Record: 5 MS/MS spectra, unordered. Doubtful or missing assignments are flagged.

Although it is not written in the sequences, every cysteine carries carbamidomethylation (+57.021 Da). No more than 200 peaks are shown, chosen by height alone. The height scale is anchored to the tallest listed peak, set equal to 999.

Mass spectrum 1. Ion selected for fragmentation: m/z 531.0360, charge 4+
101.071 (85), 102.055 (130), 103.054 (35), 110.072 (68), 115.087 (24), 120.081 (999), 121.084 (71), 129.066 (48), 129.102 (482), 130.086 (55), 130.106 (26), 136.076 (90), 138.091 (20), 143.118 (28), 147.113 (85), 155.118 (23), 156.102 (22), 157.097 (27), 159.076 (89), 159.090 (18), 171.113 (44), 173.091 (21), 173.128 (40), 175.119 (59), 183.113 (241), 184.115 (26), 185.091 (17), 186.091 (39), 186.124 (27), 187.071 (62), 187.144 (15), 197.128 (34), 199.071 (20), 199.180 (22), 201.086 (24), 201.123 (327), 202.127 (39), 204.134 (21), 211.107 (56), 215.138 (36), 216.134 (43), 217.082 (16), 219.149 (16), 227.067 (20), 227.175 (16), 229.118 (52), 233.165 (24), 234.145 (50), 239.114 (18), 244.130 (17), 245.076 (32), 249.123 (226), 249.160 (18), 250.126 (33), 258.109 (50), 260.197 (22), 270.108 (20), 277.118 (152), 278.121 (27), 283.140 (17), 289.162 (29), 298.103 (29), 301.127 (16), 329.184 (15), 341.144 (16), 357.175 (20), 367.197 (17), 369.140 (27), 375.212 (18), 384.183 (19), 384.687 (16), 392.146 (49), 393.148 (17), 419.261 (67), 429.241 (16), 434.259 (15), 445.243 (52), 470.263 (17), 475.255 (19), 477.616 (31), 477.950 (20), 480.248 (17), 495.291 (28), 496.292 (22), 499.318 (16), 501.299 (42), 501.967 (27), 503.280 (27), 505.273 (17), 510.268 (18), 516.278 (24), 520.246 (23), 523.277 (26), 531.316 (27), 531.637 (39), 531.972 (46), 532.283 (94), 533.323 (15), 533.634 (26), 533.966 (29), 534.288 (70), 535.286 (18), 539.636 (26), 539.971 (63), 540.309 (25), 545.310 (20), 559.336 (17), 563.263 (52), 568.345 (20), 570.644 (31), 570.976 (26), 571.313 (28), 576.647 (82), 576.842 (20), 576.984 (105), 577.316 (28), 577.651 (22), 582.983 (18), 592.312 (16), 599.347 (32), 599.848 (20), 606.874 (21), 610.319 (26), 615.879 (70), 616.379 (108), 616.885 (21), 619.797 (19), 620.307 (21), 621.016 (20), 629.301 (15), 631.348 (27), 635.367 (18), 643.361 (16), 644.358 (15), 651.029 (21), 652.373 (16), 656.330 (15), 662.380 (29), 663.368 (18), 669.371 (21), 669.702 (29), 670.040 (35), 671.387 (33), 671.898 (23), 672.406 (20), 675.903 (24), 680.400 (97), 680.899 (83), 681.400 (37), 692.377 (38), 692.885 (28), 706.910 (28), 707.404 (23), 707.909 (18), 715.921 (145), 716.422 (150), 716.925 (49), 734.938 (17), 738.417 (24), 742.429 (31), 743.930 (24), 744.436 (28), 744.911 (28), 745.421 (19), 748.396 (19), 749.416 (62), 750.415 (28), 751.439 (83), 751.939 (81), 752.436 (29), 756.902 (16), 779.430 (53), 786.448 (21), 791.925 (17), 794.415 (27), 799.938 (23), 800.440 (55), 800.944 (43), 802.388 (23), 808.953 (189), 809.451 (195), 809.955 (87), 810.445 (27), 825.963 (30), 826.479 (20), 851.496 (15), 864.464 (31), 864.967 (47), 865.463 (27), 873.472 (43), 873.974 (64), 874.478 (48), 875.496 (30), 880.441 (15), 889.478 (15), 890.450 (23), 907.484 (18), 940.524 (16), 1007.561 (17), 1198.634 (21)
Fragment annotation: a1 = 102.055 | Imm-F = 120.081 | Imm-F M+1 = 121.084 | y1-H2O = 129.102 | y1-NH3 = 130.086 | y1-H2O M+1 = 130.106 | y1 = 147.113 | internal DA-CO = 159.076 | internal AE-CO = 173.091 | internal GK = 186.124 | internal DA = 187.071 | internal AE = 201.086 | a2 = 201.123 | a2 M+1 = 202.127 | b2-H2O = 211.107 | y2-H2O = 216.134 | internal ED-CO = 217.082 | internal ED-H2O = 227.067 | b2 = 229.118 | y2 = 234.145 | internal KD = 244.130 | internal ED = 245.076 | internal FE-CO = 249.123 | internal FE-CO M+1 = 250.126 | internal DAA = 258.109 | internal FE = 277.118 | internal FE M+1 = 278.121 | y7++ = 375.212 | internal FED = 392.146 | internal FED M+1 = 393.148 | y4 = 419.261 | y13+++ = 477.616 | y13+++ M+1 = 477.950 | y14+++ = 501.299 | y5-H2O = 516.278 | y5 = 534.288 | y15+++ = 539.636 | y10++ = 559.336 | y11-H2O++ = 606.874 | y11++ = 615.879 | y6 = 662.380 | y12++ = 680.400 | y12++ M+1 = 680.899 | y12++ M+2 = 681.400 | y13-H2O++ = 706.910 | y13++ = 715.921 | y13++ M+1 = 716.422 | y13++ M+2 = 716.925 | y14-H2O++ = 742.429 | y7 = 749.416 | y7 M+1 = 750.415 | y14++ = 751.439 | y14++ M+1 = 751.939 | y14++ M+2 = 752.436 | b14++ = 794.415 | y15-NH3++ = 800.440 | y15-NH3++ M+1 = 800.944 | y15++ = 808.953 | y15++ M+1 = 809.451 | y15++ M+2 = 809.955 | y16-H2O++ = 864.464 | y16-NH3++ = 864.967 | y16-NH3++ M+1 = 865.463 | y16++ = 873.472 | y16++ M+1 = 873.974 | y16++ M+2 = 874.478 | b16++ = 880.441
Rank 1: EVFEDAAEIRLVSKDGKSK
Reliability: 99%
PTMs: none
Elemental formula: C92H153N25O32
Monoisotopic mass: 2120.1113 Da
Bonds covered: 15 of 18
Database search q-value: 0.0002

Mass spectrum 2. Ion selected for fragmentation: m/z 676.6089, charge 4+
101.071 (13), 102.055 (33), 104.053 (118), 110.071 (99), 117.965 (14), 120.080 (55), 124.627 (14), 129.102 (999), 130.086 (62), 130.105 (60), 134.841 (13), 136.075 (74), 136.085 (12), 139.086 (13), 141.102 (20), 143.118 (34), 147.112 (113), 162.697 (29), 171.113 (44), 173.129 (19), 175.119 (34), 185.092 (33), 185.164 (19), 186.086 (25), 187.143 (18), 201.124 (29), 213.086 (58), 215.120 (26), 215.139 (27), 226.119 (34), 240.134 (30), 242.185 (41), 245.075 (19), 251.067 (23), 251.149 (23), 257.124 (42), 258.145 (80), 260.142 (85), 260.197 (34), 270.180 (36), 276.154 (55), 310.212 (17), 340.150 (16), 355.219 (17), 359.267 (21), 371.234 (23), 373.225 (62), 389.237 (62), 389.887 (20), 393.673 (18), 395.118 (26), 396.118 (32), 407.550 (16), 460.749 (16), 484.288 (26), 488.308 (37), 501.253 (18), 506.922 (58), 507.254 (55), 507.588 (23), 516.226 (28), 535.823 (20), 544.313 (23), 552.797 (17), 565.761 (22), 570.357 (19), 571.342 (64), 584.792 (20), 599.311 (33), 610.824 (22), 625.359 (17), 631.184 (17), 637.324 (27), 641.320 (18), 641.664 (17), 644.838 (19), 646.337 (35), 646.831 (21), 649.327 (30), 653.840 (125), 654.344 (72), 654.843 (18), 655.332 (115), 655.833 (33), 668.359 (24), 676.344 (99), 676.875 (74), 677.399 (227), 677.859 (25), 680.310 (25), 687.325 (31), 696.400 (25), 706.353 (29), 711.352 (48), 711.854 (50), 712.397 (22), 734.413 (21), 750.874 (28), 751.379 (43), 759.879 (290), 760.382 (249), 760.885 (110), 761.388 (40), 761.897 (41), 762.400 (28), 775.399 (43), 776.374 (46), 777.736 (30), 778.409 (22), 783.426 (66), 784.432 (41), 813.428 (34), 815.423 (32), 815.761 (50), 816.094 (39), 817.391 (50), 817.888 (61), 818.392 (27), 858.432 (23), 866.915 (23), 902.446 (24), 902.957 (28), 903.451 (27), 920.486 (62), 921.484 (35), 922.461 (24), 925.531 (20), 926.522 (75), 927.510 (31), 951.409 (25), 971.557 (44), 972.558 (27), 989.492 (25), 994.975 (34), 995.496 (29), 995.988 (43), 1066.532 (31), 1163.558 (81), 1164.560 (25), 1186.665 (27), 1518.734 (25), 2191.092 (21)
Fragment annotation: Imm-E = 102.055 | Imm-M = 104.053 | Imm-H = 110.071 | y1-H2O = 129.102 | y1-NH3 = 130.086 | y1-H2O M+1 = 130.105 | y1 = 147.112 | internal GGA = 186.086 | internal GGAA = 257.124 | y2-H2O = 258.145 | b2 = 260.142 | y2 = 276.154 | b3-H2O = 355.219 | y3-H2O = 371.234 | b3 = 373.225 | y3 = 389.237 | y8++ = 460.749 | y4 = 488.308 | y14+++ = 506.922 | y14+++ M+1 = 507.254 | y14+++ M+2 = 507.588 | b11++ = 535.823 | y5 = 625.359 | y12-H2O++ = 644.838 | y12++ = 653.840 | y12++ M+1 = 654.344 | y12++ M+2 = 654.843 | y6 = 696.400 | y21+++ = 706.353 | y13++ = 711.352 | y13++ M+1 = 711.854 | y14-H2O++ = 750.874 | y14-NH3++ = 751.379 | y14++ = 759.879 | y14++ M+1 = 760.382 | y14++ M+2 = 760.885 | y14++ M+3 = 761.388 | y23+++ = 777.736 | y7 = 783.426 | y7 M+1 = 784.432 | y24+++ = 815.423 | y24+++ M+1 = 815.761 | y24+++ M+2 = 816.094 | y15++ = 817.391 | y15++ M+1 = 817.888 | y15++ M+2 = 818.392 | y16++ = 866.915 | y17++ = 902.446 | y8 = 920.486 | y8 M+1 = 921.484 | b10 = 971.557 | b10 M+1 = 972.558 | y20++ = 994.975 | b20-H2O++ = 995.496 | b20-NH3++ = 995.988 | y14 = 1518.734
Rank 1: MKLTLKGGAAVDPDSGLEHSAHVLEK
Reliability: 99%
PTMs: none
Elemental formula: C117H195N33O38S
Monoisotopic mass: 2702.4061 Da
Bonds covered: 18 of 25
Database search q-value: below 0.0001

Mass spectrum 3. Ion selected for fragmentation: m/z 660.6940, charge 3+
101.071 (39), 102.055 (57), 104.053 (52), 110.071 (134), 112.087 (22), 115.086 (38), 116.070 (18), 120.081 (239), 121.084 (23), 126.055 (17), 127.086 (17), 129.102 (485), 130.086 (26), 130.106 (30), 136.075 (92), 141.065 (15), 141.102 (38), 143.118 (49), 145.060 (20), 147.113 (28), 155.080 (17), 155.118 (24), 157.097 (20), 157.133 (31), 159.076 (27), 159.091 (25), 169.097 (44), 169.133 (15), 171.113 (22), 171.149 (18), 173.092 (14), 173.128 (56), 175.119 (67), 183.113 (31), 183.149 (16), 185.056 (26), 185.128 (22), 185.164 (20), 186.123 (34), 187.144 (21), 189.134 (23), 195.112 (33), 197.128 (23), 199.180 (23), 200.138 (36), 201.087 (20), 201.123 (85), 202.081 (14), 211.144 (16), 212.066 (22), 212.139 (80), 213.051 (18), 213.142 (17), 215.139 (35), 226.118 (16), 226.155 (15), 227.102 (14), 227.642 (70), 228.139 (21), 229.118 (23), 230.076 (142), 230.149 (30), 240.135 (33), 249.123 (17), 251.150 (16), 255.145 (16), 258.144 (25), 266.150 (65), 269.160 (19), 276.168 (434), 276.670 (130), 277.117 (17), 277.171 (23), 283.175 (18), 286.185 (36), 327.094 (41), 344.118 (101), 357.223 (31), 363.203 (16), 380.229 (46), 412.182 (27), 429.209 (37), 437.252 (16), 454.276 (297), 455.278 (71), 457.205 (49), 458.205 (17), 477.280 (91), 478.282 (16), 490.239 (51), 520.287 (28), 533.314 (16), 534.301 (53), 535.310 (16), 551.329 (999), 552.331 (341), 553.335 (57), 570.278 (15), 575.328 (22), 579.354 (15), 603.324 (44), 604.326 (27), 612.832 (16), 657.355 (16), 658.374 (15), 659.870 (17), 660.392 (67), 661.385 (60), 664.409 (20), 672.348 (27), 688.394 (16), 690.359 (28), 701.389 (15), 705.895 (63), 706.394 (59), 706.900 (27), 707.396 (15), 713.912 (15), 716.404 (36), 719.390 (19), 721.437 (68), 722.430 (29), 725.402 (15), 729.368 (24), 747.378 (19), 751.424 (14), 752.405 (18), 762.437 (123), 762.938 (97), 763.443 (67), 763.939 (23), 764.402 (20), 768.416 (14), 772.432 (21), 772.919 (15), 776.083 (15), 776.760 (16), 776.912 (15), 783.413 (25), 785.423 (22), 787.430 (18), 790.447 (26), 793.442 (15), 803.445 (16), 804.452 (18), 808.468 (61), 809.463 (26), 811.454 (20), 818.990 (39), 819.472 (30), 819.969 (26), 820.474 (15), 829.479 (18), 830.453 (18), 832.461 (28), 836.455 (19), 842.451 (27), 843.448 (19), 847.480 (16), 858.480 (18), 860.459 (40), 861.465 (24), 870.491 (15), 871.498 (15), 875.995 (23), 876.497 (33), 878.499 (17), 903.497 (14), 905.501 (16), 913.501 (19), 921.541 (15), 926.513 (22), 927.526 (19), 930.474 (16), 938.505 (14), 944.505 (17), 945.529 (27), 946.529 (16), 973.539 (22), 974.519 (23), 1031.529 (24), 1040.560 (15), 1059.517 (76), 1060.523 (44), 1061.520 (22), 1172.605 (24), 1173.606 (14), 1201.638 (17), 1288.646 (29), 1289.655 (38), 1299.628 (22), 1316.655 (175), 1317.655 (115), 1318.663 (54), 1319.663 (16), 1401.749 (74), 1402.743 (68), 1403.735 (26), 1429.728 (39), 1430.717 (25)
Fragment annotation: Imm-R-NH3 = 112.087 | Imm-F = 120.081 | Imm-F M+1 = 121.084 | Imm-K(ac) = 143.118 | y1 = 175.119 | a2 = 202.081 | b2-H2O = 212.066 | b2-NH3 = 213.051 | b2 = 230.076 | y2-NH3 = 255.145 | y5++ = 269.160 | b3-NH3 = 327.094 | b3 = 344.118 | a4 = 429.209 | b4 = 457.205 | b4 M+1 = 458.205 | y5-NH3 = 520.287 | y13++ = 705.895 | y13++ M+1 = 706.394 | y13++ M+2 = 706.900 | y13++ M+3 = 707.396 | y14++ = 762.437 | y14++ M+1 = 762.938 | y14++ M+2 = 763.443 | y14++ M+3 = 763.939 | y8-H2O = 790.447 | y8 = 808.468 | y15++ = 818.990 | y16++ = 875.995 | y16++ M+1 = 876.497 | y9 = 921.541 | b9 = 1059.517 | b9 M+1 = 1060.523 | b9 M+2 = 1061.520 | b10 = 1172.605 | b10 M+1 = 1173.606
Rank 1: DNNLLGK(+42.01)FDLTGIPPAPR
Reliability: 35%

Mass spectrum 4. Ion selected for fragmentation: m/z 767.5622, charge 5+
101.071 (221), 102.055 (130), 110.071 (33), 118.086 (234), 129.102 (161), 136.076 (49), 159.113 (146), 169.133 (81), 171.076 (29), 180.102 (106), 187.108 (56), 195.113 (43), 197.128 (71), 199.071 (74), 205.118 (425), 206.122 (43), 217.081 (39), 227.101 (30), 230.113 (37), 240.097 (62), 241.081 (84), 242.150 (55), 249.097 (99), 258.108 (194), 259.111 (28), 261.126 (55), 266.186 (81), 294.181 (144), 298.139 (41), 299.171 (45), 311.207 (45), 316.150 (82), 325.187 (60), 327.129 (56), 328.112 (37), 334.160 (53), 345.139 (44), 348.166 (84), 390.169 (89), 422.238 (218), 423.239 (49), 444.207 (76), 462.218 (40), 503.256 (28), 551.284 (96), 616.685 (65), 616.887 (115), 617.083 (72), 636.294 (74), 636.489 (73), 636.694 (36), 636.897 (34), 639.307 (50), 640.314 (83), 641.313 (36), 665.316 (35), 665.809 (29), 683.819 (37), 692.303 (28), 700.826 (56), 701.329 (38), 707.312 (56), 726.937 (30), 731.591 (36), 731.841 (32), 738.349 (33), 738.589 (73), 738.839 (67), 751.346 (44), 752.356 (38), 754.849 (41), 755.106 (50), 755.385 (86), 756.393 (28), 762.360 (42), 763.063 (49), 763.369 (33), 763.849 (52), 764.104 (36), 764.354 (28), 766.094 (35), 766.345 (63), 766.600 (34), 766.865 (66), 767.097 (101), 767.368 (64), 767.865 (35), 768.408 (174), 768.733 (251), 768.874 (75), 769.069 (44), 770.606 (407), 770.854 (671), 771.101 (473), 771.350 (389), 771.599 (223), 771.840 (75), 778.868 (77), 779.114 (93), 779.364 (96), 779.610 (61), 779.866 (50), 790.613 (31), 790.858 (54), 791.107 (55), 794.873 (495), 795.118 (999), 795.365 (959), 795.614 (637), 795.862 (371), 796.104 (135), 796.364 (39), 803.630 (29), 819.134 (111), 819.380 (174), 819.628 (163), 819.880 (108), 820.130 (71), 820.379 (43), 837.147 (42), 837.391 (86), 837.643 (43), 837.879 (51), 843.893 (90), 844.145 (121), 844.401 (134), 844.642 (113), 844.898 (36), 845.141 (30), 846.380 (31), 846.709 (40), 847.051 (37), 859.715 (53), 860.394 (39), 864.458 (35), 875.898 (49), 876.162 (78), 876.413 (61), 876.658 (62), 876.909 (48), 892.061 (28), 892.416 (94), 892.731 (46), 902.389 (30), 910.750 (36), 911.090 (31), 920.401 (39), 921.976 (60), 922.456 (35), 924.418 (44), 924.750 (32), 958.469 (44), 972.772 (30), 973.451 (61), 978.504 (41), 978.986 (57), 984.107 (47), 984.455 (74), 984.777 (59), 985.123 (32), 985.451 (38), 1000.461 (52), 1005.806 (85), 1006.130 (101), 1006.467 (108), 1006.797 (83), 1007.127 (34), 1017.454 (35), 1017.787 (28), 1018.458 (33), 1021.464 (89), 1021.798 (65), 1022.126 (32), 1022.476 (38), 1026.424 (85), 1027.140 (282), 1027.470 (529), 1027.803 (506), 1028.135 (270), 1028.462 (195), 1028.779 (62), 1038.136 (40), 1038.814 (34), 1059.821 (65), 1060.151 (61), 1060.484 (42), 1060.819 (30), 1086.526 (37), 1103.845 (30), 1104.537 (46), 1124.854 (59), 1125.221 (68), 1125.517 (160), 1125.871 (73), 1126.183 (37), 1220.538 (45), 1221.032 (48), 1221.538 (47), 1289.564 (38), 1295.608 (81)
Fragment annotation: Imm-Q = 101.071 | Imm-E = 102.055 | Imm-H = 110.071 | y1 = 118.086 | Imm-Y = 136.076 | y2-H2O = 187.108 | b2-CH4SO = 197.128 | y2 = 205.118 | y2 M+1 = 206.122 | internal ATG = 230.113 | b2 = 261.126 | internal PPV = 294.181 | y3-H2O = 316.150 | internal PVQ = 325.187 | internal QES-H2O = 327.129 | y3 = 334.160 | internal QES = 345.139 | b3 = 390.169 | internal PPVQ = 422.238 | internal PPVQ M+1 = 423.239 | y4-H2O = 444.207 | y4 = 462.218 | b4 = 503.256 | internal PPVQE = 551.284 | b5 = 640.314 | b5 M+1 = 641.313 | b13++ = 665.316 | b14-NH3++ = 692.303 | b14++ = 700.826 | b14++ M+1 = 701.329 | b15++ = 751.346 | y7 = 755.385 | y7 M+1 = 756.393 | b16-H2O++ = 770.854 | b16-H2O++ M+1 = 771.350 | y14-H2O++ = 779.364 | y14-H2O++ M+1 = 779.866 | b17++ = 837.391 | b27+++ = 910.750 | b27+++ M+1 = 911.090 | b29+++ = 984.107 | y29+++ = 984.455 | b30+++ = 1027.140 | b30+++ M+1 = 1027.470 | b30+++ M+2 = 1027.803 | b30+++ M+3 = 1028.135 | y10-H2O = 1086.526 | y10 = 1104.537 | b33+++ = 1124.854
Rank 1: LM(+15.99)ELHGEGSSSGKATGDETGAKVERADGYEPPVQESV
Reliability: 90%
PTMs: oxidation on M2
Elemental formula: C159H253N45O63S
Monoisotopic mass: 3832.7698 Da
Bonds covered: 16 of 36
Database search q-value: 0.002

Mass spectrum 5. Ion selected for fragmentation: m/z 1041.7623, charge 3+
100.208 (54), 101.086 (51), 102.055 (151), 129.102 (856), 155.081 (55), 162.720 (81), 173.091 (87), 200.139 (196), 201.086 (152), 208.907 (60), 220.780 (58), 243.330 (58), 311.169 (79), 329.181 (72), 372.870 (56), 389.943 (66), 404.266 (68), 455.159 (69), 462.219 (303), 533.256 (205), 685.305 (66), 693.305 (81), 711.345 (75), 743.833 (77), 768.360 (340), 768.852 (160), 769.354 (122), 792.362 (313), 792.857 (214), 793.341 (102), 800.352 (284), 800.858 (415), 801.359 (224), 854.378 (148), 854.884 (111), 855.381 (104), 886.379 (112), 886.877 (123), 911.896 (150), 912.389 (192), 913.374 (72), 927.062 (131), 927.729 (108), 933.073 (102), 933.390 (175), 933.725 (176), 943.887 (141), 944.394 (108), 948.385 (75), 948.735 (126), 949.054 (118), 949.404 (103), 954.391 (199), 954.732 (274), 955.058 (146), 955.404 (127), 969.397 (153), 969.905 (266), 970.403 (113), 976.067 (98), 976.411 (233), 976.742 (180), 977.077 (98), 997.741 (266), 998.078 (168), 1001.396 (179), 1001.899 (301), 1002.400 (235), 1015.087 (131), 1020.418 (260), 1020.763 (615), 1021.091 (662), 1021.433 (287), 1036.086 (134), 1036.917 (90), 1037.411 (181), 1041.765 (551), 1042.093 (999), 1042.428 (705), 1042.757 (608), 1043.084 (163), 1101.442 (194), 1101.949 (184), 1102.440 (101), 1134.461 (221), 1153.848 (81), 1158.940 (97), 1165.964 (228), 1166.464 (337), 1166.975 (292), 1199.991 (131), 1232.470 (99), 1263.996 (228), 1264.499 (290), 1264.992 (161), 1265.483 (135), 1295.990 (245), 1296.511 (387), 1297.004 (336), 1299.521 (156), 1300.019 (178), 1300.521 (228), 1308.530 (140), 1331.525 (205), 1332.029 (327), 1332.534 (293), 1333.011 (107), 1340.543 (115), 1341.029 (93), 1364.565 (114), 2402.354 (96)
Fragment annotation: Imm-E = 102.055 | internal EAK-H2O = 311.169 | internal EAK = 329.181 | y4 = 462.219 | y5 = 533.256 | b11++ = 693.305 | y7 = 793.341 | b13++ = 800.352 | b13++ M+1 = 800.858 | b13++ M+2 = 801.359 | b15++ = 886.379 | b15++ M+1 = 886.877 | b16++ = 943.887 | b16++ M+1 = 944.394 | b17++ = 1001.396 | b17++ M+1 = 1001.899 | b17++ M+2 = 1002.400 | prec-CH4SO+++ = 1020.418 | prec-NH3+++ = 1036.086 | b18++ = 1036.917 | b18++ M+1 = 1037.411 | b19++ = 1101.442 | b19++ M+1 = 1101.949 | b20++ = 1165.964 | b20++ M+1 = 1166.464 | b20++ M+2 = 1166.975 | b22++ = 1295.990 | b23++ = 1331.525 | b23++ M+1 = 1332.029 | b23++ M+2 = 1332.534
Rank 1: (-17.03)-QM(+15.99)ERLERENAEVDGDDDAEEMEAKAED
Reliability: 90%
PTMs: cyclisation to pyroglutamate on the N-terminus and oxidation on M2
Elemental formula: C122H191N35O57S2
Monoisotopic mass: 3122.2564 Da
Bonds covered: 10 of 26
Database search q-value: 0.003

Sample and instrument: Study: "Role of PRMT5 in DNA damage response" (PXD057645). Sample origin: Homo sapiens. The study examines PRMT5, a symmetric arginine dimethyltransferase, and its interacting nuclear and mitochondrial proteins in human cells, and evaluates arginine methylation of these partners. Peptides were produced with trypsin as the protease. Fragmentation by HCD; spectra measured on Orbitrap Exploris 240.